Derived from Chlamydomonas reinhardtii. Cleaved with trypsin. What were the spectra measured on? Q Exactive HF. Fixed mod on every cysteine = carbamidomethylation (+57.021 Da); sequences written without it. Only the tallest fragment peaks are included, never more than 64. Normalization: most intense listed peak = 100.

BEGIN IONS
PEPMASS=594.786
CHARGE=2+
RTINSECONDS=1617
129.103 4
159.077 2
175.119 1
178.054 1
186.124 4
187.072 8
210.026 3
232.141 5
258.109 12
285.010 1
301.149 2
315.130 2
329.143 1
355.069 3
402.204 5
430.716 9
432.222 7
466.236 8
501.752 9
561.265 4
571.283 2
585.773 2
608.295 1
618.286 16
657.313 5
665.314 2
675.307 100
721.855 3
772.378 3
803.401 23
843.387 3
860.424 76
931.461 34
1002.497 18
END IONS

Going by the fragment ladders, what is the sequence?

The neutral mass calculated from the precursor m/z 594.786 and charge 2+ is 1187.557 Da.

The y ladder begins at 19.018 (water plus a proton) and is read from the C-terminus:
y1 175.119: +156.101 = R
y2 232.141: +57.022 = G
y4 432.222: +200.081 = a gap that could be A + E
y5 561.265: +129.043 = E
y6 618.286: +57.021 = G
y7 675.307: +57.021 = G
y8 803.401: +128.094 = K
y9 860.424: +57.023 = G
y10 931.461: +71.037 = A
y11 1002.497: +71.036 = A
From the final y ion to the full peptide (MH+): 186.07 = a gap that could be W, or A + D, or E + G

Beginning at a proton (1.007), read the b ions from the N-terminus:
b ion 187.072: +186.065 = a gap that could be W, or A + D, or E + G
b ion 258.109: +71.037 = A
b ion 329.143: +71.034 = A
b ion 571.283: +242.140 = a gap that could be E + L/I, or K + N

What the steps support is [186.065 Da]AAGKGGE[200.081 Da]GR; they leave the rest open.

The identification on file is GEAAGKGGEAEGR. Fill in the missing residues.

186.065: GE, 186.064 by calculation
200.081: AE, 200.080 by calculation
Peptide mass: 1187.553 Da (calculated).

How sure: 99%
Fragment assignments: a2 at 159.08 | y1 at 175.12 | internal GK at 186.12 | b2 at 187.07 | y2 at 232.14 | b3 at 258.11 | a4 at 301.15 | internal GGEA at 315.13 | b4 at 329.14 | y8^2+ at 402.20 | y9^2+ at 430.72 | y4 at 432.22 | y10^2+ at 466.24 | y11^2+ at 501.75 | y5 at 561.27 | b7 at 571.28 | y6 at 618.29 | y7 at 675.31 | y8 at 803.40 | y9 at 860.42 | y10 at 931.46 | y11 at 1002.50